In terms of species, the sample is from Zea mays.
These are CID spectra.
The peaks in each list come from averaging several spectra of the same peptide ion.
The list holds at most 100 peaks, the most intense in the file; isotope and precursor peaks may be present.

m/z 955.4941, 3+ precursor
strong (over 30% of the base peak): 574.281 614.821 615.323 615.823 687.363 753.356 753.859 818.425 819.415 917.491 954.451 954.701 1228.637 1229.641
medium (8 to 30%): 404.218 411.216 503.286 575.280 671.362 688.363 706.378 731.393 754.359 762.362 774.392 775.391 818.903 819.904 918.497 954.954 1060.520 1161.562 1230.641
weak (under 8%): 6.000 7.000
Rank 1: FSPEILSSQATGGTFLPDVVSDIVTQR
ID confidence: probable
Theoretical neutral mass: 2863.4604 Da | Cleavages seen: 12 of 26 | Order not fixed by the main ion series: F1-I5, S8-A10, G12-F15, P17-V19, D22-I23, T25-R27
Assigned peaks:
404.218: y3+
503.286: y4+
731.393: y6+
818.425: y7+
917.491: y8+
1228.637: y11+
614.821: y11++
671.362: y12++
574.281: b5+
687.363: b6+
774.392: b7+
1060.520: b10+
1161.562: b11+
411.216: int. PDVV
575.280: b5+ isotope
615.323: y11++ isotope
615.823: y11++ 2nd isotope
688.363: b6+ isotope
775.391: b7+ isotope
819.415: y7+ isotope
918.497: y8+ isotope
1229.641: y11+ isotope
1230.641: y11+ 2nd isotope